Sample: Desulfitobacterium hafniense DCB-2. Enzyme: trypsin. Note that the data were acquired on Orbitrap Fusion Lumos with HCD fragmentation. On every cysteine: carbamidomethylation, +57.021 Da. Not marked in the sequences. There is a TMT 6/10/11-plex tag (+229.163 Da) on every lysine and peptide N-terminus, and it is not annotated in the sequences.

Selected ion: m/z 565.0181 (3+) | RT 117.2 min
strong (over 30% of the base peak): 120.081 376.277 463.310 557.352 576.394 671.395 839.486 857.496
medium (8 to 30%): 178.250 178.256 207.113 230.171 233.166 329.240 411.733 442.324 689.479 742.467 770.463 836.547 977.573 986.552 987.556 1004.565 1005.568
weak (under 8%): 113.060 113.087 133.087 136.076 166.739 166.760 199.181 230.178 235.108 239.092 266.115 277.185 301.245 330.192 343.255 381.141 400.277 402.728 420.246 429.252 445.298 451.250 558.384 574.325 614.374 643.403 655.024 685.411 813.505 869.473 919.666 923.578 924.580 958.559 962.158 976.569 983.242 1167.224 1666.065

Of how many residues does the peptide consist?
11 residues long.

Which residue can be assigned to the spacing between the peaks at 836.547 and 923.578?
A difference of 87.031 is observed; it matches serine (S), residue mass 87.032.

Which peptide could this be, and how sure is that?
VLDNVSFILSK (99%)

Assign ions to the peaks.
463.31 [y2] | 576.39 [y3] | 671.40 [b4] | 120.08 [immonium F] | 839.49 [b6-18] | 557.35 [b3] | 376.28 [y1] | 857.50 [b6] | 230.17 [intact tag] | 329.24 [b1] | 689.48 [y4] | 442.32 [b2] | 770.46 [b5] | 1005.57 [b7 isotope] | 1004.57 [b7] | 836.55 [y5] | 987.56 [b7-18 isotope] | 207.11 [SF-28 internal] | 986.55 [b7-18] | 742.47 [a5] | 977.57 [a7 isotope] | 976.57 [a7] | 643.40 [a4] | 558.38 [y3-18] | 235.11 [SF internal] | 301.25 [a1] | 923.58 [y6] | 445.30 [y2-18]